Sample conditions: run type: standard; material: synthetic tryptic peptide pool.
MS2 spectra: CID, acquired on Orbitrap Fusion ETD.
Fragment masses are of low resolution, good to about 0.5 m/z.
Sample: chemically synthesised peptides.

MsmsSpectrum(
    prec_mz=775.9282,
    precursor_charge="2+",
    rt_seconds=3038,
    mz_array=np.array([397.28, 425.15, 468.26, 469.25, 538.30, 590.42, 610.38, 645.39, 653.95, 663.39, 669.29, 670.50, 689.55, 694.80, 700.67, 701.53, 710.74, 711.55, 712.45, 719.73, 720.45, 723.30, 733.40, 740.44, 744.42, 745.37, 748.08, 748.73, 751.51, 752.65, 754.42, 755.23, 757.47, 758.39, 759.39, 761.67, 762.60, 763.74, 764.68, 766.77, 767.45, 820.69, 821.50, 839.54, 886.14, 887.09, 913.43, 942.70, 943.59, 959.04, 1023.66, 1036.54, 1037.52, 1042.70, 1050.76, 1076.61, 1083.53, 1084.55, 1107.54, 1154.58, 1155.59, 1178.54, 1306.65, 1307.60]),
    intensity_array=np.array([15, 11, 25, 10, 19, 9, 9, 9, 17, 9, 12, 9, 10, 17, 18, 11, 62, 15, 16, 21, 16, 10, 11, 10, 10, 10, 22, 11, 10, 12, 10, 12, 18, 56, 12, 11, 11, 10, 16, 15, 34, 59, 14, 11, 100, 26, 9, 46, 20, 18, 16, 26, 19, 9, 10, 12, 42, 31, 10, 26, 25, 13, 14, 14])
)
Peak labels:
- b(4), 397.28
- b(5), 468.26
- b(5) M+1, 469.25
- b(8)-H2O, 733.40
- b(8), 751.51
- prec-H2O 2+, 766.77
- b(11), 1036.54
- b(11) M+1, 1037.52
- y(11), 1083.53
- y(11) M+1, 1084.55
- b(12), 1107.54
- y(12), 1154.58
- b(13), 1178.54
- b(14), 1306.65
- b(14) M+1, 1307.60
Sequences that fit:
1) ISPVAPDADAVAAQIL (confidence 0.90)
Mass error: +4.3 ppm
Bond coverage: 7 of 15